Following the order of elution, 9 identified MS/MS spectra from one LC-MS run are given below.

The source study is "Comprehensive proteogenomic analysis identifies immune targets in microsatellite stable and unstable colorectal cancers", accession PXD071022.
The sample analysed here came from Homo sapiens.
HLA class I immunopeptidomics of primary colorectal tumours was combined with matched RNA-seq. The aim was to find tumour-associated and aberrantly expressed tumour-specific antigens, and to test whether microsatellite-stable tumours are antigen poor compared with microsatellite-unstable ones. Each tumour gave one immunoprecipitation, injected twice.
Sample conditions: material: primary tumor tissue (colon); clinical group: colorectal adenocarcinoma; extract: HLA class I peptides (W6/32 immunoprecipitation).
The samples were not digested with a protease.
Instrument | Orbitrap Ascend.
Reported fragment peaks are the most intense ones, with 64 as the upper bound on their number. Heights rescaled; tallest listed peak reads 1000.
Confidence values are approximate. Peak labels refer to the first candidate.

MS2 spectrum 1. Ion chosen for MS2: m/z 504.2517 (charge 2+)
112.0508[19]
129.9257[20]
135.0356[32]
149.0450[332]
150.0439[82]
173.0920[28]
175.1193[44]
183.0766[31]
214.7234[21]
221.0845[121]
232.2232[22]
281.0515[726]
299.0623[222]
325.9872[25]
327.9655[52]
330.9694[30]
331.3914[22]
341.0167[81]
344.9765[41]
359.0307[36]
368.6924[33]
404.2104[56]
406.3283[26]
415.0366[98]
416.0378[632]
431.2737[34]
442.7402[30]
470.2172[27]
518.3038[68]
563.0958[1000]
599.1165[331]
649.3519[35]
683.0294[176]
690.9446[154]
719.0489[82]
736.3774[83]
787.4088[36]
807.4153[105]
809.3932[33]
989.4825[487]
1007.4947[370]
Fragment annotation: 175.1193: y1; 431.2737: y3; 518.3038: y4; 649.3519: y5; 736.3774: y6; 368.6924: y6^2+; 807.4153: y7; 404.2104: y7^2+; 183.0766: b2-18; 173.0920: a2; 1007.4947: precursor
Assignment: EAASMSQKR (prob. 0.90)

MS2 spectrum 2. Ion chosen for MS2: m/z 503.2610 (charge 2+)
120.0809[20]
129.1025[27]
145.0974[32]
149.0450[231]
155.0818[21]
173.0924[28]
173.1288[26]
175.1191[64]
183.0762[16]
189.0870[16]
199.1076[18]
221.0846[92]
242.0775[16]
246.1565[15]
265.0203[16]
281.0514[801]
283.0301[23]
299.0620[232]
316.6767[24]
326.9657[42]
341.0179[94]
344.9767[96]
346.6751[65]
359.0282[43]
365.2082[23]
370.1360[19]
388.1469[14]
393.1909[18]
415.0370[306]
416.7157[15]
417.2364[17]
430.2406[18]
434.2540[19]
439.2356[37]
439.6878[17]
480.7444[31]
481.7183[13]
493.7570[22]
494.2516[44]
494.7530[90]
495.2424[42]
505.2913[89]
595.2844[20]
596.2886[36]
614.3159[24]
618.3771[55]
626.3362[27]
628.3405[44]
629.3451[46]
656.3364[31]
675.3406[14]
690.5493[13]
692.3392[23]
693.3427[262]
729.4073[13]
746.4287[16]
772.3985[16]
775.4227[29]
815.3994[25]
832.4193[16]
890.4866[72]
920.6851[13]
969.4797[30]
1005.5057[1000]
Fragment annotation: 175.1191: y1; 434.2540: y3; 505.2913: y4; 618.3771: y5; 746.4287: y6; 417.2364: y7^2+; 890.4866: y8; 388.1469: b4; 729.4073: y6-17; 365.2082: y6-17^2+; 242.0775: b3-18; 370.1360: b4-18; 494.2516: precursor-18^2+
Assignment: DGSQIAMKR (prob. 0.90)

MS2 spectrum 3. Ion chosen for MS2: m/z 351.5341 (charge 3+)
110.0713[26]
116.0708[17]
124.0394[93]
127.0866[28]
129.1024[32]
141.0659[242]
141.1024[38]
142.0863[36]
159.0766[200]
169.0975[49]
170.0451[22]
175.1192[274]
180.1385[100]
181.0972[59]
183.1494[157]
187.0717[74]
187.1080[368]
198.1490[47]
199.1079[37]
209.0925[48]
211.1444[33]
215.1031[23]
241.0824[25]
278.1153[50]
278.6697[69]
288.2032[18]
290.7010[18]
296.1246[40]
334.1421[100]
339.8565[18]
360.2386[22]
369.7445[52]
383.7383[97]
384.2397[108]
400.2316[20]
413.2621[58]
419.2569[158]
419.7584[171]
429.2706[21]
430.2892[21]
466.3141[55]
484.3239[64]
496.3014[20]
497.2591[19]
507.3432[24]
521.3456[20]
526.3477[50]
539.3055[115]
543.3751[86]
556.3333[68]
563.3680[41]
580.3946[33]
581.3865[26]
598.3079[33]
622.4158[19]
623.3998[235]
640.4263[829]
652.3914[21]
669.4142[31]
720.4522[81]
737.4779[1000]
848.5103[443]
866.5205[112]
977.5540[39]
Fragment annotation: 175.1192: y1; 430.2892: y3; 543.3751: y4; 640.4263: y5; 737.4779: y6; 866.5205: y7; 187.0717: b2; 413.2621: y3-17; 526.3477: y4-17; 623.3998: y5-17; 720.4522: y6-17; 848.5103: y7-18; 977.5540: y8-18; 159.0766: a2; 183.1494: internal PI-28; 211.1444: internal PI; 466.3141: internal PIVR; 563.3680: internal PPIVR
Assignment: GEEPPIVRR (prob. 0.99)

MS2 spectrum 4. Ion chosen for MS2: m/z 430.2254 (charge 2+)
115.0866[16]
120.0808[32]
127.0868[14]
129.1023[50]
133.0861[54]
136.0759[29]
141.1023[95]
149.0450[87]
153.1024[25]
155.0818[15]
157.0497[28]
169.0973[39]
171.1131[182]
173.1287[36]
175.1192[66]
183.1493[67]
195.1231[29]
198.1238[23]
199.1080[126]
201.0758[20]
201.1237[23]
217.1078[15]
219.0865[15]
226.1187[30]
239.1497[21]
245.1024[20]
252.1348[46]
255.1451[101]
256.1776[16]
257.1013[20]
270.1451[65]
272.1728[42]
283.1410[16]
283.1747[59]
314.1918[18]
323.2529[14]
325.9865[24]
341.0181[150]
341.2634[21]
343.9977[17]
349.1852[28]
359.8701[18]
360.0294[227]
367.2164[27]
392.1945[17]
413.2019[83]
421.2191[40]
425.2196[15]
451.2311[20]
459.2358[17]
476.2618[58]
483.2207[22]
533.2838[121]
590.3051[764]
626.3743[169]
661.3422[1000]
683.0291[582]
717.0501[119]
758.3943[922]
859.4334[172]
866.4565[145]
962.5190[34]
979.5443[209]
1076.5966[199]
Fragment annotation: 175.1192: y1; 272.1728: y2; 476.2618: y4; 533.2838: y5; 590.3051: y6; 661.3422: y7; 758.3943: y8; 199.1080: b2; 270.1451: b3; 255.1451: y2-17; 459.2358: y4-17; 252.1348: b3-18; 171.1131: a2; 421.2191: precursor-18^2+; 141.1023: internal PA-28; 169.0973: internal PA; 226.1187: internal PAG; 283.1410: internal PAGG; 120.0808: Imm-F
Assignment: TPAGGGFPR (prob. 0.99)

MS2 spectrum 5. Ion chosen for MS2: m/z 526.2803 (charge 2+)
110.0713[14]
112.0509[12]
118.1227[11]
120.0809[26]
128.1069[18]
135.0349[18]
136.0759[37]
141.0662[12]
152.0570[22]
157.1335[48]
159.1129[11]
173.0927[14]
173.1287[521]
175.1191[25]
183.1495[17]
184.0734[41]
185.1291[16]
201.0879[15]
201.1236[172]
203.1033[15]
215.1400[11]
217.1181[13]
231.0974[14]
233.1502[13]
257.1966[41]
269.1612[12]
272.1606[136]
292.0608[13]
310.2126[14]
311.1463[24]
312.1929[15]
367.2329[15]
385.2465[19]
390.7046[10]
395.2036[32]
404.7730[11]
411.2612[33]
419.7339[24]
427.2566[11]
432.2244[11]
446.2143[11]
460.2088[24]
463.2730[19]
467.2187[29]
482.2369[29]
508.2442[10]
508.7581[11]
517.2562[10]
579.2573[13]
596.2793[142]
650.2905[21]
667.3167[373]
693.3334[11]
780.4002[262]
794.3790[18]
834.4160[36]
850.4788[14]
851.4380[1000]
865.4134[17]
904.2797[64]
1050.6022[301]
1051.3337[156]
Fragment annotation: 175.1191: y1; 395.2036: y3; 482.2369: y4; 596.2793: y5; 667.3167: y6; 780.4002: y7; 390.7046: y7^2+; 851.4380: y8; 201.1236: b2; 272.1606: b3; 385.2465: b4; 579.2573: y5-17; 650.2905: y6-17; 834.4160: y8-17; 367.2329: b4-18; 173.1287: a2; 157.1335: internal AL-28; 185.1291: internal AL; 136.0759: Imm-Y
Assignment: TVALANSYGR (prob. 0.99)

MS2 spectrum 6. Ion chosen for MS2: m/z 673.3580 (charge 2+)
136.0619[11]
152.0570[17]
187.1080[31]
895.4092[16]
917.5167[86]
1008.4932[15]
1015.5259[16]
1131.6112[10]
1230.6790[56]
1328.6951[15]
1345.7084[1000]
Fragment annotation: 917.5167: y8; 1131.6112: y10; 1230.6790: y11; 1015.5259: y9-17; 187.1080: a2; 1345.7084: precursor
Assignment: DVVDSETVVRAR (prob. 0.90)

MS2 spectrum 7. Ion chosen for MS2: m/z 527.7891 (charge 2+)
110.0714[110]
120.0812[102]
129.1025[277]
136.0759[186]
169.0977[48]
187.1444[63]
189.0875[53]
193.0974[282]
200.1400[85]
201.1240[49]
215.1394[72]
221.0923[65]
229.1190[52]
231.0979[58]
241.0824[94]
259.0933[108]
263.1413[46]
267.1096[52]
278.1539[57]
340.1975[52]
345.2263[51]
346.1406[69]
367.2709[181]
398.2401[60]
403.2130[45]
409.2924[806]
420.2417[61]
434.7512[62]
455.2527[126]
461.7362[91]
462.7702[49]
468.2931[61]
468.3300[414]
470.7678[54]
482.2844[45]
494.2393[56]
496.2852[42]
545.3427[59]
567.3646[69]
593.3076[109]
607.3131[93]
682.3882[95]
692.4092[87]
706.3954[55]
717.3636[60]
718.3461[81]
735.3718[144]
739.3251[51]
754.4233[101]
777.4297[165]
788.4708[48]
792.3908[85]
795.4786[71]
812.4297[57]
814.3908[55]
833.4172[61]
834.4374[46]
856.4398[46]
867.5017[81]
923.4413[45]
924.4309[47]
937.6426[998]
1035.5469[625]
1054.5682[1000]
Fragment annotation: 278.1539: y2; 788.4708: y7; 267.1096: b2; 494.2393: b4; 593.3076: b5; 706.3954: b6; 777.4297: b7; 110.0714: Imm-H
Assignment: HENIVIAKM (prob. 0.90)
Probable co-eluting peptide: EELDVKHAL (2+), giving 259.0933: b2; 340.1975: y3; 468.2931: y4; 567.3646: y5; 682.3882: y6; 795.4786: y7

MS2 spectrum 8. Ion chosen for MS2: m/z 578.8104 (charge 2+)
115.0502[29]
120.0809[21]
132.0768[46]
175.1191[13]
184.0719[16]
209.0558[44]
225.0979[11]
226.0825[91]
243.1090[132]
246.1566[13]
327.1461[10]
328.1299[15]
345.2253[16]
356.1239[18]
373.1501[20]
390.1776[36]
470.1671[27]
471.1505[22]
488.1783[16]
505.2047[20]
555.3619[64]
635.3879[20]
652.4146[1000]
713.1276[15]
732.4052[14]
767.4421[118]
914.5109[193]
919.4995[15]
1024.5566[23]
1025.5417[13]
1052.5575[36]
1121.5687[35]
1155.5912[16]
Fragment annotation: 175.1191: y1; 246.1566: y2; 345.2253: y3; 555.3619: y5; 652.4146: y6; 767.4421: y7; 914.5109: y8; 243.1090: b2; 390.1776: b3; 505.2047: b4; 635.3879: y6-17; 1024.5566: y9-18; 1025.5417: y9-17; 225.0979: b2-18; 226.0825: b2-17; 373.1501: b3-17; 488.1783: b4-17; 120.0809: Imm-F
Assignment: NQFDPPIVAR (prob. 0.99)

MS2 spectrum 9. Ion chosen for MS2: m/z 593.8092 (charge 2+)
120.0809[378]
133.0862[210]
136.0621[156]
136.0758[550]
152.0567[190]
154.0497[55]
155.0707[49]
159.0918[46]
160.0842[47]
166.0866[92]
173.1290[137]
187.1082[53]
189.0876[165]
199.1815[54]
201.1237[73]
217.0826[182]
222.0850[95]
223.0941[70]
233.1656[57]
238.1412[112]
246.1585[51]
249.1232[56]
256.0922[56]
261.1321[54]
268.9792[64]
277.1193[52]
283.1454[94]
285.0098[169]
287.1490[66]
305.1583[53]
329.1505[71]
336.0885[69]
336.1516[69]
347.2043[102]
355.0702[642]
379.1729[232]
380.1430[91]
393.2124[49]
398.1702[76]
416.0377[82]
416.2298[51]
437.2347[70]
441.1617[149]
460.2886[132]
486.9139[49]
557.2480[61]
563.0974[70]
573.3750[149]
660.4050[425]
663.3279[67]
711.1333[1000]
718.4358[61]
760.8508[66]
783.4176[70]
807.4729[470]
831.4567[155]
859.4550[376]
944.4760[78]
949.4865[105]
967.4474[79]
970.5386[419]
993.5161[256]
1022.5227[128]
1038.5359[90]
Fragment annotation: 246.1585: y2; 347.2043: y3; 460.2886: y4; 573.3750: y5; 660.4050: y6; 807.4729: y7; 970.5386: y8; 217.0826: b2; 380.1430: b3; 189.0876: a2; 398.1702: internal YFS; 120.0809: Imm-F; 136.0758: Imm-Y
Assignment: SEYFSLLTRA (prob. 0.99)